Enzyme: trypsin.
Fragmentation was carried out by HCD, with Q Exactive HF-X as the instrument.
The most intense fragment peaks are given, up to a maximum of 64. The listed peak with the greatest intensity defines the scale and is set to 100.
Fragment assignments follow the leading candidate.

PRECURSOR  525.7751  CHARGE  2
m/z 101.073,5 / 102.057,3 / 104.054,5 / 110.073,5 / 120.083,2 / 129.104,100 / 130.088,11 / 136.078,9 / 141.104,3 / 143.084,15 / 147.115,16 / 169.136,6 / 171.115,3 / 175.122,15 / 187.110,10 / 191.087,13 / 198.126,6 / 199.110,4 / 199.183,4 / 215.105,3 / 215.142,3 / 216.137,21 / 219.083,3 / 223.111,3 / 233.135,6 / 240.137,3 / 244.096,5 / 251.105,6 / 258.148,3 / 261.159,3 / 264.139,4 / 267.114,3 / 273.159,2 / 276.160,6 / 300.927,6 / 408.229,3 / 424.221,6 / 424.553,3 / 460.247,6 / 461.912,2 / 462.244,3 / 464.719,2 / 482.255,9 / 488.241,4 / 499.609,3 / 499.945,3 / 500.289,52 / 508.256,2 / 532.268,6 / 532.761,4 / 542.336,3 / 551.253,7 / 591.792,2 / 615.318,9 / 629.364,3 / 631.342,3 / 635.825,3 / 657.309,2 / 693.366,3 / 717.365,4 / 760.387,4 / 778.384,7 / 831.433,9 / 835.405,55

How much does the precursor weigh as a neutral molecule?
1049.536 Da [(m/z − 1.00728) × 2].

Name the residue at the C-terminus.
Arginine, R.

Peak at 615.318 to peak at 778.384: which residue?
Between the peaks lies a gap of 163.066, matching tyrosine (Y), for which the residue mass is 163.063.

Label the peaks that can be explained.
| m/z | ion |
|---|---|
| 136.078 | imm Y |
| 175.122 | y1 |
| 198.126 | b2-H2O |
| 199.110 | b2-NH3 |
| 216.137 | b2 |
| 273.159 | b3 |
| 482.255 | y8++ |
| 500.289 | y4 |
| 551.253 | b5 |
| 615.318 | y5 |
| 778.384 | y6 |
| 835.405 | y7 |

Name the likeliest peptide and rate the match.
1. SKGYDPIDR [high, 90%]

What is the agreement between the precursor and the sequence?
The theoretical value, m/z 525.7644, yields a relative error of +20.4 ppm.

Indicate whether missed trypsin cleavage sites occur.
1, namely after K2.

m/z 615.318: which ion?
m/z 615.318 corresponds to y5, i.e. the last 5 residues (DPIDR), charge 1+.

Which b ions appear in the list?
b2, b3 and b5.